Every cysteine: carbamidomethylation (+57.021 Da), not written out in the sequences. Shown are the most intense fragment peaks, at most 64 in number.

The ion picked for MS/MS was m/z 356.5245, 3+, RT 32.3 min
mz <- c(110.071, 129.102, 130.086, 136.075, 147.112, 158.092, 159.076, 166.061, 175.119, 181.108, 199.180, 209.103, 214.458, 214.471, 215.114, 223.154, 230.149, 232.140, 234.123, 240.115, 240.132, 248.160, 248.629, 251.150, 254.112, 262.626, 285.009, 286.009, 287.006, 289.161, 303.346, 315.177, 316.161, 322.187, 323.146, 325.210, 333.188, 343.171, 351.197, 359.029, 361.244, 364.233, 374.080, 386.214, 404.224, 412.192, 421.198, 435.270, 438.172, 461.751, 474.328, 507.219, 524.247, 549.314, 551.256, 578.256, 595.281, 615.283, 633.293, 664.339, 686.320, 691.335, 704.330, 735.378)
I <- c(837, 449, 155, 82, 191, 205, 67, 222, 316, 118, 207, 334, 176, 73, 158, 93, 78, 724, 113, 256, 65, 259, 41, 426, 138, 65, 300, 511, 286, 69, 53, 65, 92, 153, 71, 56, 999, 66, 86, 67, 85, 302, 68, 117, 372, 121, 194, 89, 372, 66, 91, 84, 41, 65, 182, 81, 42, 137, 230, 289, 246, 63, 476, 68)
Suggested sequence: IIHAGGDATGR
Est. probability: 98%
Not ruled out: none in contention
Calculated mass: 1066.5520 Da
Share of listed intensity explained: 60%
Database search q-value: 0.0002
Precursor neutral mass: 1066.552 Da
Order not shown by the fragments: none
Peaks accounted for:
110.071	imm(H)
158.092	y1-NH3
159.076	int. TG
175.119	y1
181.108	int. HA-CO
199.180	a2
209.103	int. HA
215.114	y2-NH3
223.154	int. IH-CO
232.140	y2
251.150	int. IH
315.177	y3-H2O
316.161	y3-NH3
322.187	int. IHA
323.146	int. HAGG
333.188	y3
364.233	b3
386.214	y4-H2O
404.224	y4
412.192	y9-H2O 2+
421.198	y9 2+
435.270	b4
549.314	b6
615.283	y7-H2O
633.293	y7
664.339	b7
686.320	y8-H2O
704.330	y8
735.378	b8

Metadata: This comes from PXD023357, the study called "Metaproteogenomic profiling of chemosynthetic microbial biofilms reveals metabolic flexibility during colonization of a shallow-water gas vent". Sample details: organism: microbial mat metagenome (Epsilon- and Gammaproteobacteria); material: filamentous microbial biofilm; setting: shallow-water marine gas vent, about 3 m depth; extract: total protein, Laemmli buffer and urea, in-gel trypsin digest; method: label-free nanoLC-MS/MS, C18, Q Exactive HF, data-dependent acquisition. Proteins were digested with trypsin.